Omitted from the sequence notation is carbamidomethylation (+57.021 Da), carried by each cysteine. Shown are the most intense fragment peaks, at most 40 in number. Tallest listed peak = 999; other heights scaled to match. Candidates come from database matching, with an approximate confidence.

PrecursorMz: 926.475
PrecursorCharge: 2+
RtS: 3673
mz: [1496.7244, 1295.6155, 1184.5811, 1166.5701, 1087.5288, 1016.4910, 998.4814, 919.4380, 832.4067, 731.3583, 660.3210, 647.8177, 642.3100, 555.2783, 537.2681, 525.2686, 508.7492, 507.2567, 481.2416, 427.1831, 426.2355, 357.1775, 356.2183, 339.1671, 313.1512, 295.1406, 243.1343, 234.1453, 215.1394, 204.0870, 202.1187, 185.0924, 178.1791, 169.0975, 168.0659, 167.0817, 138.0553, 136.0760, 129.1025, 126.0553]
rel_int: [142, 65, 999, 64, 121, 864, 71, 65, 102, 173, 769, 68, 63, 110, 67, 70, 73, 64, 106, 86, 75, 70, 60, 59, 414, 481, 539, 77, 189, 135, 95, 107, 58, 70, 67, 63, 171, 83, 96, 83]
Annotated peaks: 234.1453 y2 +SK | 660.3210 y6 | 731.3583 y7 +A | 832.4067 y8 +T | 919.4380 y9 +S | 1016.4910 y10 +P | 508.7492 y10(2+) | 1087.5288 y11 +A | 1184.5811 y12 +P | 1496.7244 y15 +PSQ | 243.1343 b2 +LE | 356.2183 b3 +I | 129.1025 y1-H2O | 642.3100 y6-H2O | 998.4814 y10-H2O | 1166.5701 y12-H2O | 1295.6155 y13-NH3 | 647.8177 y13-H2O(2+) | 215.1394 a2 | 167.0817 int PS-H2O | 169.0975 int PA | 185.0924 int PS | 295.1406 int PSQ-H2O | 313.1512 int PSQ | 357.1775 int APST | 426.2355 int IPSQ | 427.1831 int PAEE | 481.2416 int PSQPA | 525.2686 int PAPSTA
Top candidate: LEIPSQPAPSTAPAEESK (99%)
Modifications: none
Intensity explained: 86%
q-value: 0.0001
Observed mass: 1850.935 Da

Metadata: Digestion was done with trypsin. Spectra were acquired by HCD fragmentation; the instrument was Orbitrap Fusion Lumos.